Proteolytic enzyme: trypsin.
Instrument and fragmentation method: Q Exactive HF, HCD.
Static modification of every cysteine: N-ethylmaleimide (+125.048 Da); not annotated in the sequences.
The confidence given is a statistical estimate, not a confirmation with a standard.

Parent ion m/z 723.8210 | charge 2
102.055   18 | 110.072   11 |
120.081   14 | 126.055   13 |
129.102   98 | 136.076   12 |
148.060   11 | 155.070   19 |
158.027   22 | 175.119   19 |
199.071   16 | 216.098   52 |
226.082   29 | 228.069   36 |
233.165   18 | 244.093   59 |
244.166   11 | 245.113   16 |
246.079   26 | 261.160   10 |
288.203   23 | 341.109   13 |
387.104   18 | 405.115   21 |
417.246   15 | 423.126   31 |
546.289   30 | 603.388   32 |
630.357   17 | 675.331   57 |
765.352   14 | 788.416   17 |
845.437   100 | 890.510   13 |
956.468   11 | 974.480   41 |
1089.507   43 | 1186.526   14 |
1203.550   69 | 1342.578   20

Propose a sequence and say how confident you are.
NENDEGLEEELR
Reliability: almost certain

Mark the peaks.
y7 845.437; y10 1203.550; b2 244.093; y5 675.331; a2 216.098; y9 1089.507; y8 974.480; y4 546.289; b2-H2O 226.082; y2 288.203; y1 175.119; imm. E 102.055; y6 788.416; y3 417.246; y10-NH3 1186.526; b3-NH3 341.109; y8-H2O 956.468

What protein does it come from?
Troponin C, isoform 2 (tnc-2, Q09665), residues 87 to 98.

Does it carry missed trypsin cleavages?
No missed sites.

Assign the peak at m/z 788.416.
m/z 788.416 is assigned as y6, that is, the last 6 residues (LEEELR), charge 1+.